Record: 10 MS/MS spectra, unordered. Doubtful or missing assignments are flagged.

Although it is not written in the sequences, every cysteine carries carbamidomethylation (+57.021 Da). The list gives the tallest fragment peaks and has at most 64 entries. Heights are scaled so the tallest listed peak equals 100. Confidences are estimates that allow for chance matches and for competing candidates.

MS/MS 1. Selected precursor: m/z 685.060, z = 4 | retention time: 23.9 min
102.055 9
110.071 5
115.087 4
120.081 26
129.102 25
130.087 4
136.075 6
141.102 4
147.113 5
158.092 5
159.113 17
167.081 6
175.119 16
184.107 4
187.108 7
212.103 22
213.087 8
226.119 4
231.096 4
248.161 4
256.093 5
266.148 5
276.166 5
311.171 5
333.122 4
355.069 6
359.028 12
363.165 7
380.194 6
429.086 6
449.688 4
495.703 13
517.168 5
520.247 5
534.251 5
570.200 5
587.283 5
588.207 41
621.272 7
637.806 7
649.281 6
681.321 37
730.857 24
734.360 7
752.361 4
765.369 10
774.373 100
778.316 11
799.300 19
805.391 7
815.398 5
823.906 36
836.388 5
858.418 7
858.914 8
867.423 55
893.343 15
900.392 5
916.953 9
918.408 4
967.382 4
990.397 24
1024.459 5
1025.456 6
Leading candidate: [+42.0106]-M[+15.9949]SGECAPNVSVSVSTSHTTISGGGSRGG
Assignment confidence: high, 90%
Intensity explained: 50%
Neutral mass: 2736.211 Da
Stretches of unproven order: M1-N8, S16-G28
Explained peaks:
mz,ion
587.283,y13++
637.806,y14++
681.321,y15++
730.857,y16++
774.373,y17++
823.906,y18++
867.423,y19++
916.953,y20++
765.369,y17-H2O++
815.398,y18-NH3++
858.418,y19-H2O++
858.914,y19-NH3++
213.087,b2-CH4SO+
159.113,internal VS-CO
184.107,internal PN-CO
187.108,internal VS
212.103,internal PN
311.171,internal PNV
102.055,imm. E
110.071,imm. H

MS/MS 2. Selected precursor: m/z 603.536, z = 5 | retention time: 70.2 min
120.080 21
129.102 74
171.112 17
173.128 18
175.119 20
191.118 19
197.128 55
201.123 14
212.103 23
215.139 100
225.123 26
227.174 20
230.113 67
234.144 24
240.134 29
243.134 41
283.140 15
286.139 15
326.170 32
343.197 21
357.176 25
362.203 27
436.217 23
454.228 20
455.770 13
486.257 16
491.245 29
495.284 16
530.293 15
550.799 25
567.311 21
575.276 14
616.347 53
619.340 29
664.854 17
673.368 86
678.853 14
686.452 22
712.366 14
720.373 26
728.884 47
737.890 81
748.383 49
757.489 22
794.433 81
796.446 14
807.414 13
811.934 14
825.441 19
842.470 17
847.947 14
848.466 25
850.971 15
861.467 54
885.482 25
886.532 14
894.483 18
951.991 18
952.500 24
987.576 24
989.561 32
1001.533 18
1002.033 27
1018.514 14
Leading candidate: ELTQIK[+43.0058]QKVDSLLENLEKIEKEQSK
Assignment confidence: moderate, 65%
Next best: ELTQIKQK[+43.0058]VDSLLENLEKIEKEQSK, very low, 30%
Neutral mass: 3012.644 Da
Explained peaks for the leading candidate:
mz,ion
234.144,y2+
362.203,y3+
491.245,y4+
619.340,y5+
748.383,y6+
861.467,y7+
989.561,y8+
495.284,y8++
616.347,y10++
673.368,y11++
737.890,y12++
794.433,y13++
850.971,y14++
894.483,y15++
1001.533,y17++
243.134,b2+
129.102,y1-H2O+
550.799,y9-H2O++
664.854,y11-NH3++
728.884,y12-H2O++
885.482,y15-H2O++
225.123,b2-H2O+
326.170,b3-H2O+
454.228,b4-H2O+
567.311,b5-H2O+
215.139,a2+
173.128,internal SL-CO
201.123,internal SL
212.103,internal TQ-H2O
227.174,internal LL
230.113,internal TQ
343.197,internal LTQ
357.176,internal LEN
1002.033,y17++ 13C

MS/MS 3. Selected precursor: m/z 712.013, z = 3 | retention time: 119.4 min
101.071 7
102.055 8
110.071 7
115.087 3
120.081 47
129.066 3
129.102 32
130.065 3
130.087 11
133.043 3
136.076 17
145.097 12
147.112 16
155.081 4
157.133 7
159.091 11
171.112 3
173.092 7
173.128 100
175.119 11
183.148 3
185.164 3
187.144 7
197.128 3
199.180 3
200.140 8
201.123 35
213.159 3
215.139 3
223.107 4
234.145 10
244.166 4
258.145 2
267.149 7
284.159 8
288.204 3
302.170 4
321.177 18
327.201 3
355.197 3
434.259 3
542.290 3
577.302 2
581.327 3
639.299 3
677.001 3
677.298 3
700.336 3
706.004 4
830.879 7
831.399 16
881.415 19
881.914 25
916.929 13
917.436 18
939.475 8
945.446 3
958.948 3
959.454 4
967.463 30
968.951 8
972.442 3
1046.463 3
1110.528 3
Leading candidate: SLTATFRPQEDFCFLSSK
Assignment confidence: very high, 99%
Intensity explained: 72%
Neutral mass: 2133.017 Da
Stretches of unproven order: S1-L2, T5-C13
Explained peaks:
mz,ion
147.112,y1+
234.145,y2+
321.177,y3+
434.259,y4+
581.327,y5+
881.415,y14++
916.929,y15++
967.463,y16++
201.123,b2+
302.170,b3+
129.102,y1-H2O+
130.087,y1-NH3+
958.948,y16-NH3++
284.159,b3-H2O+
355.197,b4-H2O+
173.128,a2+
706.004,parent-H2O+++
145.097,internal TA-CO
155.081,internal TA-H2O
173.092,internal TA
187.144,internal LT-CO
197.128,internal LT-H2O
215.139,internal LT
101.071,imm. Q
102.055,imm. E
120.081,imm. F
133.043,imm. C(cam)
881.914,y14++ 13C
917.436,y15++ 13C
959.454,y16-NH3++ 13C

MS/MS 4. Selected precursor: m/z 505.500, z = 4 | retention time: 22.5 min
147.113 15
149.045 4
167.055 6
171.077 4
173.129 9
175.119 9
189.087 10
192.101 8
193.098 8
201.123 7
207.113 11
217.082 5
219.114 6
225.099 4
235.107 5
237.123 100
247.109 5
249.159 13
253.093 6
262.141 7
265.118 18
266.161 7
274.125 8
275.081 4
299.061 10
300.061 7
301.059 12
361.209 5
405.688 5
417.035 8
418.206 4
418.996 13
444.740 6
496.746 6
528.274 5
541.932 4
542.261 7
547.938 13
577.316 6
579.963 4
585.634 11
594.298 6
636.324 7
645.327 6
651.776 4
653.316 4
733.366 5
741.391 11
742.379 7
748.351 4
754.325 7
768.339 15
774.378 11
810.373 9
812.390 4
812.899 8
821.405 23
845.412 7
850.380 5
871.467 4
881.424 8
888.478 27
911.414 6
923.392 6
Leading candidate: TYICN[+0.9840]VNHKPSNTKVDK
Assignment confidence: low, 50%
Next best: TYICNVN[+0.9840]HKPSNTKVDK, low, 40%
Neutral mass: 2017.971 Da
Explained peaks for the leading candidate:
mz,ion
147.113,y1+
262.141,y2+
361.209,y3+
888.478,y8+
444.740,y8++
577.316,y10++
741.391,y13++
821.405,y14++
547.938,y14+++
585.634,y15+++
265.118,b2+
812.899,y14-NH3++
247.109,b2-H2O+
237.123,a2+
266.161,internal HK
528.274,internal PSNTK

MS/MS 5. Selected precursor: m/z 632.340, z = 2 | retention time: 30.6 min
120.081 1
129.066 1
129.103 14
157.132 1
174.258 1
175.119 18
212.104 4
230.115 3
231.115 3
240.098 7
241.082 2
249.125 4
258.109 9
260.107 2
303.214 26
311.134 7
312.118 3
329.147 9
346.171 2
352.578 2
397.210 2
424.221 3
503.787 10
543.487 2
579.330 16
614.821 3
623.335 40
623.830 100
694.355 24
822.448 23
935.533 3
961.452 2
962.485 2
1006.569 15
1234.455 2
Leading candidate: QEALKDFEKR
Assignment confidence: very high, 99%
Intensity explained: 87%
Neutral mass: 1262.665 Da
Stretches of unproven order: Q1-E2, F7-E8
Explained peaks:
mz,ion
175.119,y1+
303.214,y2+
579.330,y4+
694.355,y5+
822.448,y6+
935.533,y7+
1006.569,y8+
503.787,y8++
258.109,b2+
329.147,b3+
240.098,b2-H2O+
241.082,b2-NH3+
311.134,b3-H2O+
312.118,b3-NH3+
424.221,b4-H2O+
230.115,a2+
623.335,parent-H2O++
623.830,parent-NH3++
120.081,imm. F

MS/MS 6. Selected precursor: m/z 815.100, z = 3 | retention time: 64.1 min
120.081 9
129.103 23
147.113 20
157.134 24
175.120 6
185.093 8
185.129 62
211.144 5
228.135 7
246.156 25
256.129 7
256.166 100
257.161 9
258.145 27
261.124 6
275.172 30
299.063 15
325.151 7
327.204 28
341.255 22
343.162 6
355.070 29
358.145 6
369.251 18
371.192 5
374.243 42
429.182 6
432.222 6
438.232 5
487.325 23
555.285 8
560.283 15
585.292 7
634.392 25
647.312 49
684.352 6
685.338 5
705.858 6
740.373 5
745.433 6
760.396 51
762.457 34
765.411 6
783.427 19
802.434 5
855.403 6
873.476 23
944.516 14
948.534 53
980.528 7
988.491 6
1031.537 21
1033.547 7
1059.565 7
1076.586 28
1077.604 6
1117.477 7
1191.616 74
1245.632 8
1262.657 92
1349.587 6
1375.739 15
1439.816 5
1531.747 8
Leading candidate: [+43.0058]-EDAVKARLAALADQWQFLVQK
Assignment confidence: high, 90%
Intensity explained: 63%
Neutral mass: 2442.278 Da
Stretches of unproven order: E1-A10
Explained peaks:
mz,ion
147.113,y1+
275.172,y2+
374.243,y3+
487.325,y4+
634.392,y5+
762.457,y6+
948.534,y7+
1076.586,y8+
1191.616,y9+
1262.657,y10+
1375.739,y11+
129.103,y1-H2O+
257.161,y2-H2O+
258.145,y2-NH3+
745.433,y6-NH3+
1059.565,y8-NH3+
1245.632,y10-NH3+
980.528,b9-NH3+
157.134,internal LA-CO
185.129,internal LA
228.135,internal VQ
256.166,internal LAA
327.204,internal AALA
369.251,internal LAAL
371.192,internal ALAD
120.081,imm. F

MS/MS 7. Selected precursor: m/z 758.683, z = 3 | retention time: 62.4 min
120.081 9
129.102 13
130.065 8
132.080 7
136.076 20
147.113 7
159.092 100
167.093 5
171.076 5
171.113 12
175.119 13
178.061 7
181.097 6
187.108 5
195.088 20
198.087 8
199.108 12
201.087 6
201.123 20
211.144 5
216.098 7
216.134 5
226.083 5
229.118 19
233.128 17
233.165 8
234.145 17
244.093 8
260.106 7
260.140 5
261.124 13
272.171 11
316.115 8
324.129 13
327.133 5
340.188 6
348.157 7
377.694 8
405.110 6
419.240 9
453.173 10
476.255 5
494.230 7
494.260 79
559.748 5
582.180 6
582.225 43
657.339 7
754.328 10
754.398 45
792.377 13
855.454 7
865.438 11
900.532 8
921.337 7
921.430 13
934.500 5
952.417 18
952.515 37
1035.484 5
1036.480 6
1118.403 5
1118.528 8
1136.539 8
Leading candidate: GHEEEPLENTWPTPYPYSK
Assignment confidence: very high, 99%
Intensity explained: 46%
Neutral mass: 2273.027 Da
Stretches of unproven order: G1-H2, E5-T13, P14-Y15
Explained peaks:
mz,ion
147.113,y1+
234.145,y2+
199.108,y3++
494.260,y4+
377.694,y6++
195.088,b2+
324.129,b3+
453.173,b4+
129.102,y1-H2O+
216.134,y2-H2O+
476.255,y4-H2O+
167.093,a2+
198.087,internal NT-H2O
211.144,internal PL
216.098,internal NT
226.083,internal EN-H2O
233.128,internal PY-CO
244.093,internal EN
261.124,internal PY
340.188,internal EPL
348.157,internal PYS
136.076,imm. Y
159.092,imm. W

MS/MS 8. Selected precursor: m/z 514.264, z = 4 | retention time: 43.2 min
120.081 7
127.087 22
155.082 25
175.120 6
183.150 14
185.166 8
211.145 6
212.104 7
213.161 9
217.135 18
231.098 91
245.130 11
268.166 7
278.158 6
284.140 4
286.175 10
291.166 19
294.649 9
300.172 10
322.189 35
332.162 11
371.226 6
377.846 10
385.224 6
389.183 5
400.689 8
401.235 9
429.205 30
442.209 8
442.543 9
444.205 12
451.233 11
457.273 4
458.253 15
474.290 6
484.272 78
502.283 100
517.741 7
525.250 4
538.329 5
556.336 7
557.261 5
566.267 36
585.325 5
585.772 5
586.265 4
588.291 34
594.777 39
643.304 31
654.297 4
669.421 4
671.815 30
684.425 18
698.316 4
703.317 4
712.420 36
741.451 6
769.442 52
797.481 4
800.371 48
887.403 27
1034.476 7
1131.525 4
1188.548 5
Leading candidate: RMLTPLGPGPFSPDHEFR
Assignment confidence: very high, 99%
Intensity explained: 81%
Neutral mass: 2053.027 Da
Stretches of unproven order: R1-L3
Explained peaks:
mz,ion
175.120,y1+
322.189,y2+
451.233,y3+
588.291,y4+
294.649,y4++
703.317,y5+
800.371,y6+
400.689,y6++
887.403,y7+
444.205,y7++
1034.476,y8+
517.741,y8++
1131.525,y9+
566.267,y9++
377.846,y9+++
1188.548,y10+
594.777,y10++
643.304,y11++
429.205,y11+++
671.815,y12++
401.235,b3+
502.283,b4+
300.172,b5++
712.420,b6+
769.442,b7+
385.224,b7++
557.261,y9-H2O++
585.772,y10-H2O++
586.265,y10-NH3++
484.272,b4-H2O+
291.166,b5-H2O++
474.290,a4+
684.425,a6+
741.451,a7+
127.087,internal GP-CO
155.082,internal GP
183.150,internal PL-CO
211.145,internal PL
212.104,internal GPG
217.135,internal PF-CO
245.130,internal PF
268.166,internal PLG
332.162,internal PFS
389.183,internal GPFS
120.081,imm. F

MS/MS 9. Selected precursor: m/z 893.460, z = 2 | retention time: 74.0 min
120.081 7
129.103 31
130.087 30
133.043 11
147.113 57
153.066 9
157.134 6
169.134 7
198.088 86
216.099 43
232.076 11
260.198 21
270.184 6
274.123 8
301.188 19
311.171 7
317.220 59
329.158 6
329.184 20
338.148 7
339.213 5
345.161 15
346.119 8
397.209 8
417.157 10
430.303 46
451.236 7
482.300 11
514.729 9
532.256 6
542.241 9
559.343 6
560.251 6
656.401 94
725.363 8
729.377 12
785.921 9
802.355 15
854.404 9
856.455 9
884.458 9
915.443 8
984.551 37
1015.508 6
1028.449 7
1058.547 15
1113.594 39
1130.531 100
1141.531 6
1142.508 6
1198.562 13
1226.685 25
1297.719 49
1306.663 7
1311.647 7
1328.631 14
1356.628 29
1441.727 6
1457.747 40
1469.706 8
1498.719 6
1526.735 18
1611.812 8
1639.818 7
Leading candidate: GSALCALEGRDPELGLK
Assignment confidence: high, 90%
Intensity explained: 82%
Neutral mass: 1784.905 Da
Stretches of unproven order: G1-A3, G9-R10
Explained peaks:
mz,ion
147.113,y1+
260.198,y2+
317.220,y3+
430.303,y4+
559.343,y5+
656.401,y6+
984.551,y9+
1113.594,y10+
1226.685,y11+
1297.719,y12+
1457.747,y13+
729.377,y13++
785.921,y14++
216.099,b3+
329.184,b4+
560.251,b6+
1015.508,b10+
1130.531,b11+
1356.628,b13+
1469.706,b14+
1526.735,b15+
1639.818,b16+
129.103,y1-H2O+
130.087,y1-NH3+
198.088,b3-H2O+
311.171,b4-H2O+
542.241,b6-H2O+
301.188,a4+
532.256,a6+
1328.631,a13+
884.458,parent-H2O++
232.076,internal CA
274.123,internal LC
329.158,internal GRD
345.161,internal ALC
397.209,internal PELG
133.043,imm. C(cam)

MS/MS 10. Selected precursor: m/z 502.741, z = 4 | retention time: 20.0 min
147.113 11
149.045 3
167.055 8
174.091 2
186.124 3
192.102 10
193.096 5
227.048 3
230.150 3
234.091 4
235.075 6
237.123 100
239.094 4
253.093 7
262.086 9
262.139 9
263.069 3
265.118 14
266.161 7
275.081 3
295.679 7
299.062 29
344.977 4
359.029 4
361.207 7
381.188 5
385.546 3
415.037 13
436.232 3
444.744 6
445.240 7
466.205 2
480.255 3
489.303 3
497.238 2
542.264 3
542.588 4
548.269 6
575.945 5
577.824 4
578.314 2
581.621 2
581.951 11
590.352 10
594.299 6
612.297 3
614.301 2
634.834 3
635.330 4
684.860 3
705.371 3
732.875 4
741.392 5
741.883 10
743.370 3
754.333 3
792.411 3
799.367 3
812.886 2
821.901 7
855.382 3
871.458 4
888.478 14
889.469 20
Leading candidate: TYTCNVDHKPSN[+0.9840]TKVDK
Assignment confidence: very high, 98%
Intensity explained: 63%
Neutral mass: 2006.935 Da
Stretches of unproven order: T1-Y2, H8-K9
Explained peaks:
mz,ion
147.113,y1+
262.139,y2+
361.207,y3+
489.303,y4+
590.352,y5+
295.679,y5++
705.371,y6+
792.411,y7+
889.469,y8+
445.240,y8++
385.546,y10+++
635.330,y11++
684.860,y12++
741.883,y13++
821.901,y14++
548.269,y14+++
581.951,y15+++
265.118,b2+
871.458,y8-H2O+
436.232,y8-H2O++
732.875,y13-H2O++
812.886,y14-H2O++
237.123,a2+
230.150,internal TK
234.091,internal TC-CO
253.093,internal DH
262.086,internal TC
266.161,internal HK
275.081,internal CN
381.188,internal DHK
466.205,internal NVDH
480.255,internal VDHK

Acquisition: Source species: Homo sapiens. MS/MS fragmentation: HCD.